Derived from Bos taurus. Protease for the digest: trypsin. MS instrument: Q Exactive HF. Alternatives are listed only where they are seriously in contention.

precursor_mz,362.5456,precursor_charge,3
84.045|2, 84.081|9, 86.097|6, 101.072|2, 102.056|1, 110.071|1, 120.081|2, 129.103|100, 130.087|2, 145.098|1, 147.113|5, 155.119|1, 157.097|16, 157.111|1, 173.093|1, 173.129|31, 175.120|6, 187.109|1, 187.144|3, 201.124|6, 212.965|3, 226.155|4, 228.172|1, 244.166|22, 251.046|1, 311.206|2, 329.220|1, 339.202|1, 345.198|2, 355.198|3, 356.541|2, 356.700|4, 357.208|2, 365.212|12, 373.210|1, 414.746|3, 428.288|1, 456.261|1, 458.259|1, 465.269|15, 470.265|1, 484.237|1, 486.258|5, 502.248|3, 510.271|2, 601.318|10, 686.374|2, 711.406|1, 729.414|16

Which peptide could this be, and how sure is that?
1) GVTVKVEEPK - very strong

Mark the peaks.
imm E-H2O 84.045, imm K-NH3 84.081, imm E 102.056, a2 129.103, y1-NH3 130.087, y1 147.113, b2 157.097, internal-VT-CO 173.129, y3++ 187.109, internal-VT 201.124, y2-H2O 226.155, internal-VK 228.172, y2 244.166, internal-TVK-H2O 311.206, internal-TVK 329.220, b4-H2O 339.202, y3-H2O 355.198, parent-H2O+++ 356.541, y6-NH3++ 356.700, y6++ 365.212, y3 373.210, y7++ 414.746, internal-VTVK 428.288, y8-H2O++ 456.261, y8++ 465.269, b9++ 470.265, y4-H2O 484.237, internal-KVEE 486.258, y4 502.248, y5 601.318, y6-H2O 711.406, y6 729.414